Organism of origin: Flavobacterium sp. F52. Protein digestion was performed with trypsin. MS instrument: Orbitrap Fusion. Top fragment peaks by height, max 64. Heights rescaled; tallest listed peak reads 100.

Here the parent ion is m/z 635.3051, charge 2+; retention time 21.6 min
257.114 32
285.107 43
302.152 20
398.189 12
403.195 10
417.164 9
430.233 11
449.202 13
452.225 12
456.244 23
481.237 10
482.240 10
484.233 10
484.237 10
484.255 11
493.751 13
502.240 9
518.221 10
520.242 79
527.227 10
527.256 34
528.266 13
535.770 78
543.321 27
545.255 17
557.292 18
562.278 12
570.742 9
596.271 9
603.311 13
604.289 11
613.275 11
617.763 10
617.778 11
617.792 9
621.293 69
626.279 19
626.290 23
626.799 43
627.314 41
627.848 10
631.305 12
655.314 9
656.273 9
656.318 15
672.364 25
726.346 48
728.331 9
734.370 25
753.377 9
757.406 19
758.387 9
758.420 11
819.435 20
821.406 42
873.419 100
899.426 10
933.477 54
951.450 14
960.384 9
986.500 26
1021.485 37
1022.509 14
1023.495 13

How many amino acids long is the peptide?
The peptide has 11 residues.

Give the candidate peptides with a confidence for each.
- FTAESITPEM(ox)K	very strong, 99%

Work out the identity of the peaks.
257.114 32 none
285.107 43 none
302.152 20 b3-H2O
398.189 12 none
403.195 10 none
417.164 9 none
430.233 11 none
449.202 13 b4
452.225 12 none
456.244 23 y4-CH4SO
481.237 10 none
482.240 10 none
484.233 10 none
484.237 10 none
484.255 11 none
493.751 13 none
502.240 9 none
518.221 10 b5-H2O
520.242 79 y4
527.227 10 none
527.256 34 none
528.266 13 none
535.770 78 none
543.321 27 none
545.255 17 none
557.292 18 y5-CH4SO
562.278 12 none
570.742 9 none
596.271 9 none
603.311 13 none
604.289 11 none
613.275 11 none
617.763 10 none
617.778 11 none
617.792 9 none
621.293 69 y5
626.279 19 none
626.290 23 none
626.799 43 none
627.314 41 none
627.848 10 none
631.305 12 b6-H2O
655.314 9 none
656.273 9 none
656.318 15 none
672.364 25 none
726.346 48 none
728.331 9 none
734.370 25 y6
753.377 9 none
757.406 19 y7-CH4SO
758.387 9 none
758.420 11 none
819.435 20 none
821.406 42 y7
873.419 100 none
899.426 10 none
933.477 54 none
951.450 14 none
960.384 9 none
986.500 26 none
1021.485 37 y9
1022.509 14 none
1023.495 13 none

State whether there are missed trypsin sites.
Count: 0.

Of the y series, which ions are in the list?
y4, y5, y6, y7 and y9.

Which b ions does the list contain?
b4.